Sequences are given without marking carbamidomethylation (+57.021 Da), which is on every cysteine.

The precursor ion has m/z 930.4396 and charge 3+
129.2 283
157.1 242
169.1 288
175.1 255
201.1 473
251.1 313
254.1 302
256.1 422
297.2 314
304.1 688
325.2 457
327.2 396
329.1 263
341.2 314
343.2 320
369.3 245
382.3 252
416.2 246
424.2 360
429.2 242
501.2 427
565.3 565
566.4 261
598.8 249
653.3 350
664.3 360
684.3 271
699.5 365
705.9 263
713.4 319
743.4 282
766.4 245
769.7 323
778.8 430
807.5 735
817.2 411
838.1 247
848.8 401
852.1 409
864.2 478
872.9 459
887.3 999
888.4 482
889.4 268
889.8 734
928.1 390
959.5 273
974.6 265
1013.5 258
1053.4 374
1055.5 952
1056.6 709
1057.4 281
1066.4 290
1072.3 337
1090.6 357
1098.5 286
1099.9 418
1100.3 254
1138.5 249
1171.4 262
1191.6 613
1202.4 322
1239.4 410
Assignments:
175.1  y1+ +R
304.1  y2+ +E
653.3  y5+ +FSD
327.2  y5++
887.3  y7+ +PH
1055.5  y9+ +PA
1202.4  y10+ +M[Oxidation]
201.1  b2+ +EA
766.4  b8+
157.1  y1-H2O+
424.2  b5-H2O+
888.4  y7+ isotope
1056.6  y9+ isotope
Top candidate: EALAGPVQVAYCVQTM[Oxidation]PAPHFSDER - good
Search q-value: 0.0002
Species: Trichodesmium erythraeum
Measured neutral mass: 2788.297 Da
Residues whose order the peaks leave open: E1-A2, L3-Q8, V9-T15, P17-A18, P19-H20, F21-D23

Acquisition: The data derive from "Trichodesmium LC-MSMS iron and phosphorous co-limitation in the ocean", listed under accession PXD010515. Sample organism: Trichodesmium erythraeum IMS101. Conditions of this sample: strain: IMS101. Digestion was done with trypsin. Tandem mass spectra were obtained on Orbitrap Fusion. MS2 resolution: low (0.5 m/z tolerance).